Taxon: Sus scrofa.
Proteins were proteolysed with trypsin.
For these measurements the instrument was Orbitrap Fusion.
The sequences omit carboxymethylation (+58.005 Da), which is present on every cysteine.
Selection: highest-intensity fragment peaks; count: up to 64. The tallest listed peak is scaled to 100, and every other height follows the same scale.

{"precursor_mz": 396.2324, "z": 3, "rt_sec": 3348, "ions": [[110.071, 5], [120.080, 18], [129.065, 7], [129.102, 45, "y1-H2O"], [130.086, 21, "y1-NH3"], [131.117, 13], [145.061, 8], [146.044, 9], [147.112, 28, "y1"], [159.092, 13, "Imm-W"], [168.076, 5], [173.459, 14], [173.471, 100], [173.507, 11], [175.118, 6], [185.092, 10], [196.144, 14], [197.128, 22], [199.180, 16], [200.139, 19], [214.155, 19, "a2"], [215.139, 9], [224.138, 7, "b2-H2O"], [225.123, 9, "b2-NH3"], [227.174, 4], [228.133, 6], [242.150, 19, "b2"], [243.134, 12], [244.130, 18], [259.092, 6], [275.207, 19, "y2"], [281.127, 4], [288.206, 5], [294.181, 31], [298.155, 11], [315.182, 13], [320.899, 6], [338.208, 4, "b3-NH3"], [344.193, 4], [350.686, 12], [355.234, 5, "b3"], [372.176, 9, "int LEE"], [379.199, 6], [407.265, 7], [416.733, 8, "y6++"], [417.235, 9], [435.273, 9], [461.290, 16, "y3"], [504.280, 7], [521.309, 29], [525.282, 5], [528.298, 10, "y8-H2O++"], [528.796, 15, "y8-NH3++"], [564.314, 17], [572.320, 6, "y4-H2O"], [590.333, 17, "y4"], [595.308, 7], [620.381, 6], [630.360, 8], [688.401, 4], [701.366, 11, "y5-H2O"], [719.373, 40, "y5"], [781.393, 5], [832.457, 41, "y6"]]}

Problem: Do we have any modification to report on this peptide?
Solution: Modifications to report: none.

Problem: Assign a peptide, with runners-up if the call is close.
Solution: IQILEEWKK, almost certain, 99%